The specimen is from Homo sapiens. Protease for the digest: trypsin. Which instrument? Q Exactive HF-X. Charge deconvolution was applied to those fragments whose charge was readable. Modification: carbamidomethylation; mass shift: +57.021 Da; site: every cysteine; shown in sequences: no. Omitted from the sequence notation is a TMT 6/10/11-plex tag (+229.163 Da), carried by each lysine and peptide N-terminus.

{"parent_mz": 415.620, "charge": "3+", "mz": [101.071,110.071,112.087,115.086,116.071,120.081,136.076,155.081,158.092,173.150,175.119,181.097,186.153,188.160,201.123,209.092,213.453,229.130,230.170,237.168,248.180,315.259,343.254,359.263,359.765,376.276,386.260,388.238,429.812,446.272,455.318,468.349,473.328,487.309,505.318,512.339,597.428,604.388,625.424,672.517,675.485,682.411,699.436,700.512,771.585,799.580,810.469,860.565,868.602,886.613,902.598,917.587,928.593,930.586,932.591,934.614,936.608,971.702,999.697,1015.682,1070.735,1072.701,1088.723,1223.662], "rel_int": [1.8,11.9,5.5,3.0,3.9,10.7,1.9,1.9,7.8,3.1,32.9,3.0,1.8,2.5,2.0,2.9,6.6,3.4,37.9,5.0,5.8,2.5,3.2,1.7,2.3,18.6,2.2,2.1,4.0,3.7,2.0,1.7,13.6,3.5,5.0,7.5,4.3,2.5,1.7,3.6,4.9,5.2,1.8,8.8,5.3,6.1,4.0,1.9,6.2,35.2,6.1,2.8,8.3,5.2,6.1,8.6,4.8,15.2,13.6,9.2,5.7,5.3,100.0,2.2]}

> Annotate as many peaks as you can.
112.09,imm R-17
158.09,y1-17
175.12,y1
229.13,y2-17
230.17,cleaved tag
315.26,a1
343.25,b1
446.27,y4
672.52,a2
700.51,b2
771.59,a3
799.58,b3
868.60,b4-18
886.61,b4
902.60,y6
971.70,a5
999.70,b5
1070.74,b6

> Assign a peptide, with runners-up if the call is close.
LKVSLAR, 98%

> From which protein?
RNA-binding protein EWS (EWSR1, Q01844), residues 440 to 446.

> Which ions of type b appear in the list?
b1, b2, b3, b4, b5 and b6.